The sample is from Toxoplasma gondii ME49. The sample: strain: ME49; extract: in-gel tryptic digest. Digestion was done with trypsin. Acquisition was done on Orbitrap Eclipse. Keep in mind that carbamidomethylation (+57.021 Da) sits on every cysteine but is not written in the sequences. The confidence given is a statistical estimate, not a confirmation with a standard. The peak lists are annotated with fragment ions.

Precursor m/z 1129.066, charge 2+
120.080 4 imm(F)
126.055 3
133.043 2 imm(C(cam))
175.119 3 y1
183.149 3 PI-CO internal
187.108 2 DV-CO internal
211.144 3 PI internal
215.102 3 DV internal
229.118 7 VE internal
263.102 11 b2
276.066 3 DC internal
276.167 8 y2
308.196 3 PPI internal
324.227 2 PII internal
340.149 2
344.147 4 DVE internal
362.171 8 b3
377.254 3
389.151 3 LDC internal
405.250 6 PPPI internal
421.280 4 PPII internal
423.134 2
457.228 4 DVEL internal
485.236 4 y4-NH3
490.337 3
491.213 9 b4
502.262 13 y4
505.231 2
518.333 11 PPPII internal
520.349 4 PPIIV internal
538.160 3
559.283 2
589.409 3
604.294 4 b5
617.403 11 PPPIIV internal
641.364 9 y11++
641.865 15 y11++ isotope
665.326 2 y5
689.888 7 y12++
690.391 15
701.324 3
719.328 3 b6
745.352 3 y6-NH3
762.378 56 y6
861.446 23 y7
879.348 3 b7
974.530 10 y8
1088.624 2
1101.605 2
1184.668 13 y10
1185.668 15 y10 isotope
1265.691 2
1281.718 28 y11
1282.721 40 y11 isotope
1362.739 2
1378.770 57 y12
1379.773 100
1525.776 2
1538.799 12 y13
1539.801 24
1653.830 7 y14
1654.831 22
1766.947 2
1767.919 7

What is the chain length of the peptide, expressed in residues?
It has 19 residues.

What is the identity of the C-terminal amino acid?
The residue is arginine (R).

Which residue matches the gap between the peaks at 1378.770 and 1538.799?
That is a gap of 160.029, so it matches cysteine (C) with carbamidomethylation (residue mass 160.031).

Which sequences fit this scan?
* FDVELDCPPPIIVPYPETR (prob. 99%)

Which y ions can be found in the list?
y1, y2, y4, y5, y6, y7, y8, y10, y11, y12, y13 and y14.